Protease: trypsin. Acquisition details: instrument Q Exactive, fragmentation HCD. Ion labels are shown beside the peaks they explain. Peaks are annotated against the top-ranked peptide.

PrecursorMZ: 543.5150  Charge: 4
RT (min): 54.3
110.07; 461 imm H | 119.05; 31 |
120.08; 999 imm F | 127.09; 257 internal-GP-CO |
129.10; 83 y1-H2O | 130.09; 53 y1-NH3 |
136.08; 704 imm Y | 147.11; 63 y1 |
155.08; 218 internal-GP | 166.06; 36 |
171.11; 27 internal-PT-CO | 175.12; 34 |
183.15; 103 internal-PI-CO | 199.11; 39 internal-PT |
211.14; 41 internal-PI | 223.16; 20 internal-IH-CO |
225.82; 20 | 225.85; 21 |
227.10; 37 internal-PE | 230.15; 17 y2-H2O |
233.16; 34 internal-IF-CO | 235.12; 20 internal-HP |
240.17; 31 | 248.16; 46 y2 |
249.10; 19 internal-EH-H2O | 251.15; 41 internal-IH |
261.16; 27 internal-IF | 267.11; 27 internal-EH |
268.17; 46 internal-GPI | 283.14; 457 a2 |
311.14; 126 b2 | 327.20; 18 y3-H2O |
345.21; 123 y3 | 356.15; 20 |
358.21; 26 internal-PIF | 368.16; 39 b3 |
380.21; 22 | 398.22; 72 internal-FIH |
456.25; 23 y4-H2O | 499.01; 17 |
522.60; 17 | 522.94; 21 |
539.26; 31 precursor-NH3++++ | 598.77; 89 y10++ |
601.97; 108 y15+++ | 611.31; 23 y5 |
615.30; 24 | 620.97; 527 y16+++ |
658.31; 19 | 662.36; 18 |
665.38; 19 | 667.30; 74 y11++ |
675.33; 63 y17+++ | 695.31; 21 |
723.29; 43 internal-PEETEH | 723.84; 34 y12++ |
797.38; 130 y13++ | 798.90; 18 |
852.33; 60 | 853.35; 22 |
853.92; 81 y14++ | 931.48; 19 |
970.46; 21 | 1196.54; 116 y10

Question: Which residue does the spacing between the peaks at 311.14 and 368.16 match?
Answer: The spacing comes out at 57.02. That corresponds to glycine (G), residue mass 57.02.

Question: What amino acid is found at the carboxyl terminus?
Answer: K, lysine.

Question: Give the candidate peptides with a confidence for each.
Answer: FYGPIFIHPEETEHEPTK - 99%

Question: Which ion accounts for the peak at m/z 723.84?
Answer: It is y12++ at m/z 723.84: the last 12 residues (IHPEETEHEPTK), charge 2+.

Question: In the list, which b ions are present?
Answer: b2 and b3.